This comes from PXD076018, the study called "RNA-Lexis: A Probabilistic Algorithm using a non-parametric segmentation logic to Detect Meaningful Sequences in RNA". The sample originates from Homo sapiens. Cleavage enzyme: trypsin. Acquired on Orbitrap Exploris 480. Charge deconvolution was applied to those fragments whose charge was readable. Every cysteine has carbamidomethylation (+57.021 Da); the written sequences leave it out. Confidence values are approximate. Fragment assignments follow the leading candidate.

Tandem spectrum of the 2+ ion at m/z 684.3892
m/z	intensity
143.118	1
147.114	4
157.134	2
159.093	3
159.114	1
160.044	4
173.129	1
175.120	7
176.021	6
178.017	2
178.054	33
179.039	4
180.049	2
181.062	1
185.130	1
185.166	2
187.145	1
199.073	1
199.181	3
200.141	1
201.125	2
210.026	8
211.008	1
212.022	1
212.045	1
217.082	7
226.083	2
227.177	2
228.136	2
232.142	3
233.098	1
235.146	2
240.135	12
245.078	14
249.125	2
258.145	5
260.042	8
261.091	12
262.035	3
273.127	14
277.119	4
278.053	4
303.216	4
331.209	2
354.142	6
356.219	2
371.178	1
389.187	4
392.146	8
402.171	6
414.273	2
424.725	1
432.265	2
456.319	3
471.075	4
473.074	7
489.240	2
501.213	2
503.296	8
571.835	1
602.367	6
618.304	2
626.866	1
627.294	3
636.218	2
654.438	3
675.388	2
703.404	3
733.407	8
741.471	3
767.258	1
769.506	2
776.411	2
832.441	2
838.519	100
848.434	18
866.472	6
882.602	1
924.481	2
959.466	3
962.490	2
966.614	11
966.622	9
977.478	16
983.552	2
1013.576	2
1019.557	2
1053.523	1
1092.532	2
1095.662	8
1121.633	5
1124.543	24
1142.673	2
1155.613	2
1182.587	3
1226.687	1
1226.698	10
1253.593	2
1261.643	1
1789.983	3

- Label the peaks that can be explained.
  175.120 y1, 232.142 y2, 273.127 b2, 331.209 y3, 371.178 int MEK-H2O, 389.187 int MEK, 402.171 b3, 654.438 y6, 675.388 parent-H2O^2, 741.471 y7, 838.519 y8, 924.481 b8, 966.614 y9, 1019.557 b9-H2O, 1095.662 y10, 1226.698 y11

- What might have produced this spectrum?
  [+42.0106]-VMEKPSPLLVGR [0.99]

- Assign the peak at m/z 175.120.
  Peak m/z 175.120 -> y1: the last residue (R), charge 1+.

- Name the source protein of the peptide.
  Ras GTPase-activating protein-binding protein 1 (G3BP1, Q13283), residues 2 to 13 (shared; other genes: 1).

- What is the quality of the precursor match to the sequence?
  -0.3 ppm, based on a calculated m/z of 684.3894.